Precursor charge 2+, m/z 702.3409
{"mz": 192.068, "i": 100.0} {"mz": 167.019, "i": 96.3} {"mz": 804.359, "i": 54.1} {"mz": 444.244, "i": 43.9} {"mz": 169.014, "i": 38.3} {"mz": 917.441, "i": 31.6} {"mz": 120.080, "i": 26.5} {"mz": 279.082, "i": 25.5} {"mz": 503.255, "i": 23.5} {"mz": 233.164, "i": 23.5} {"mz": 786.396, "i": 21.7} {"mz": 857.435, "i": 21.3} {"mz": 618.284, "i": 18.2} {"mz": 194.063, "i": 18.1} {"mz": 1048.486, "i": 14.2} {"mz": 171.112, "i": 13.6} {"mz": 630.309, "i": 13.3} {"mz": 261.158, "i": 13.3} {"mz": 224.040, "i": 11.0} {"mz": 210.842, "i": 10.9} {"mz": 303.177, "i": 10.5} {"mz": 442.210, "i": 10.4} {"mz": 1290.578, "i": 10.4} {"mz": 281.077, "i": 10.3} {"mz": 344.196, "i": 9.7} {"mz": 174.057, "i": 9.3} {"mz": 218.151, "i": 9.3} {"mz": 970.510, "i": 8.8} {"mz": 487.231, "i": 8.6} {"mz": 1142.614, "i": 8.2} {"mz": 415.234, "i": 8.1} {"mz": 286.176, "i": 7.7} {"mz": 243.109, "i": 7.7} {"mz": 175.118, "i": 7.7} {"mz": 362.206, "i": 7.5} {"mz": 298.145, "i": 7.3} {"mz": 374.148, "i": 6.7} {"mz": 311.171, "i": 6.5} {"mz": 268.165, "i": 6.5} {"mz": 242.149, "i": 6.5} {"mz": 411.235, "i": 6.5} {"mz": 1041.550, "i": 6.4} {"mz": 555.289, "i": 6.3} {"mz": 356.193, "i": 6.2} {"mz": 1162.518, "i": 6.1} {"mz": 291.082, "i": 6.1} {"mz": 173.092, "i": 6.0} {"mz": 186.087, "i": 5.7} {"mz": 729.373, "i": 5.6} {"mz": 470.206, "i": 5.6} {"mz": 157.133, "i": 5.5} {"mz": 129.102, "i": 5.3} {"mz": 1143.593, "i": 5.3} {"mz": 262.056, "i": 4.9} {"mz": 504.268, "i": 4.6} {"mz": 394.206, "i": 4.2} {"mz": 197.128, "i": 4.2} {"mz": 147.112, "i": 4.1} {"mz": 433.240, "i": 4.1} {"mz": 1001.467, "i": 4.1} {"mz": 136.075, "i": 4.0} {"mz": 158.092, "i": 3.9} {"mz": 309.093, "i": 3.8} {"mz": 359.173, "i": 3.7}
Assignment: IGANMIWDAEQR
Conf.: 99%
Lower-ranked matches: nothing close
Molecular formula: C60H94N18O19S
Theoretical neutral mass: 1402.6663 Da
Precursor error: +0.7 ppm
Backbone bonds with an ion: 10 of 11
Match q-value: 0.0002
Explained peaks: y6 = 804.359, y7 = 917.441, y4 = 503.255, b7 = 786.396, y5 = 618.284, y8 = 1048.486, b2 = 171.112, y2 = 303.177, y11 = 1290.578, b5 = 487.231, internal GAN = 243.109, y1 = 175.118, internal GANM = 374.148, b3 = 242.149, b4 = 356.193, y9 = 1162.518, b5-NH3 = 470.206, y1-NH3 = 158.092, internal NMI = 359.173

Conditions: The proteins had been digested by trypsin. Measurements were performed with Q Exactive HF as the instrument.